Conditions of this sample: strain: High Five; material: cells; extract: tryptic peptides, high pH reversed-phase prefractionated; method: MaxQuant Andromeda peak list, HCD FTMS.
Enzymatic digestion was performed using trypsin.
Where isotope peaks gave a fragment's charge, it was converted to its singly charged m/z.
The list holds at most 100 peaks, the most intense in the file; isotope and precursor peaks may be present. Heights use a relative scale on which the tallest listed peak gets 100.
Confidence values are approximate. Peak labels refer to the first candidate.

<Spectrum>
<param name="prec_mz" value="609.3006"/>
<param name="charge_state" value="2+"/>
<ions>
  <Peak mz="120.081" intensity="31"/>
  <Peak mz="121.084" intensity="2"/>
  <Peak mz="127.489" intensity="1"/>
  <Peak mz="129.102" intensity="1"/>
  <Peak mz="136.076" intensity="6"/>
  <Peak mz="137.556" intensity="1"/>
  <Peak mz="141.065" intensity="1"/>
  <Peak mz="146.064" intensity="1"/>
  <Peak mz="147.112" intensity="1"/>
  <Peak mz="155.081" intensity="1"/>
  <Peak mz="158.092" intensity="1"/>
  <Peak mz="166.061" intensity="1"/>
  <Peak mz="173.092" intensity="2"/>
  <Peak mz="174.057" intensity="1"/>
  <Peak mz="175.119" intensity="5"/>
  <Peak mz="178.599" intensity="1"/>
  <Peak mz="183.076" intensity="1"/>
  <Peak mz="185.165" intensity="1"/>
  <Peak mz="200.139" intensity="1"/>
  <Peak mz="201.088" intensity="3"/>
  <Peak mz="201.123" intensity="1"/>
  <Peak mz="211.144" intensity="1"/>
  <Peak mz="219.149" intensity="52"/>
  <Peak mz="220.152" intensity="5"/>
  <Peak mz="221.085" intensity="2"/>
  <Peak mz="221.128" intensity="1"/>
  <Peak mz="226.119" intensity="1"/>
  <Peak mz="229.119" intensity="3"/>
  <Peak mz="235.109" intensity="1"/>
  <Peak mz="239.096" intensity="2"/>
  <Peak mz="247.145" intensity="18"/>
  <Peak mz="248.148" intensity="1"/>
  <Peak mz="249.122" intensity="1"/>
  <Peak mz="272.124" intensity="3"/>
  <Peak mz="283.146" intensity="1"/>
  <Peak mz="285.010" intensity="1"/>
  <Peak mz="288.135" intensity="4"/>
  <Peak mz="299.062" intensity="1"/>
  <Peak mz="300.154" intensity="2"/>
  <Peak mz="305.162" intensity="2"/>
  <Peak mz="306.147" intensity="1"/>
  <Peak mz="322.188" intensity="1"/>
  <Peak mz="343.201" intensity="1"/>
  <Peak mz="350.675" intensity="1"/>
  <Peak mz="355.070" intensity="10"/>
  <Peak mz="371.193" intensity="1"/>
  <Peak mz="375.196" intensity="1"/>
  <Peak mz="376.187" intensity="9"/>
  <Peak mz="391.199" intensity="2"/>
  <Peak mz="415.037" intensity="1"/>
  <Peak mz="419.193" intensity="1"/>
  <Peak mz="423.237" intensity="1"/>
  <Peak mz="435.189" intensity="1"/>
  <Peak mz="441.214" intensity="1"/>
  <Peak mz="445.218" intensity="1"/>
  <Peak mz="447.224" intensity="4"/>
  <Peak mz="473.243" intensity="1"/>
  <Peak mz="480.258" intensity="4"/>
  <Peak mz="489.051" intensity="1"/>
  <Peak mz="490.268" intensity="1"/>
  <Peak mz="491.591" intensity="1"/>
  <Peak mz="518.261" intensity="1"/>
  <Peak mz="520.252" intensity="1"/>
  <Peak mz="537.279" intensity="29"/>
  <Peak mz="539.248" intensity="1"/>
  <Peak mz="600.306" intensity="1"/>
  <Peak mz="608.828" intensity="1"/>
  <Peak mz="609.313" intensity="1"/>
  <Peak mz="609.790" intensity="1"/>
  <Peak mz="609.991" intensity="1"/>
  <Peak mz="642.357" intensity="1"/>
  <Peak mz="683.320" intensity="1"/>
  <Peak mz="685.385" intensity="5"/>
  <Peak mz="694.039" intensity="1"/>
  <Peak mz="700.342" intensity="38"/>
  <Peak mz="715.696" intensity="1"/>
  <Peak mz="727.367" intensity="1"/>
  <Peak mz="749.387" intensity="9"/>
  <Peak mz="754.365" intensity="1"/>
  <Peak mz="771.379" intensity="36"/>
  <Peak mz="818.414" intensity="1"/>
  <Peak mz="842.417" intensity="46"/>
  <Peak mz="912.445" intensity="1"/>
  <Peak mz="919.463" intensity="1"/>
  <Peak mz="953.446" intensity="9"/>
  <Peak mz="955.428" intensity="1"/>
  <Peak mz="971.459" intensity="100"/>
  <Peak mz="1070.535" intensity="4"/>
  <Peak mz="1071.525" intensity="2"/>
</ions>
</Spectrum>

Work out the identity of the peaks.
175.12 [y1], 322.19 [y2], 423.24 [y3], 480.26 [y4], 537.28 [y5], 700.34 [y6], 350.68 [y6(2+)], 771.38 [y7], 842.42 [y8], 971.46 [y9], 1070.54 [y10], 247.15 [b2], 376.19 [b3], 447.22 [b4], 518.26 [b5], 158.09 [y1-NH3], 305.16 [y2-NH3], 520.25 [y5-NH3], 683.32 [y6-NH3], 953.45 [y9-H2O], 219.15 [a2], 490.27 [a5], 173.09 [EA-CO internal], 183.08 [EA-H2O internal], 201.09 [EA internal], 201.12 [VE-CO internal], 221.13 [TF-CO internal], 229.12 [VE internal], 235.11 [AY internal], 249.12 [TF internal], 272.12 [EAA internal], 300.15 [VEA internal], 306.15 [AAY internal], 371.19 [VEAA internal], 435.19 [EAAY internal], 120.08 [immonium F], 136.08 [immonium Y], 121.08 [immonium F isotope], 220.15 [a2 isotope], 248.15 [b2 isotope]

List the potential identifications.
FVEAAYGGTFR [0.99]

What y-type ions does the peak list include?
y1, y2, y3, y4, y5, y6, y7, y8, y9 and y10.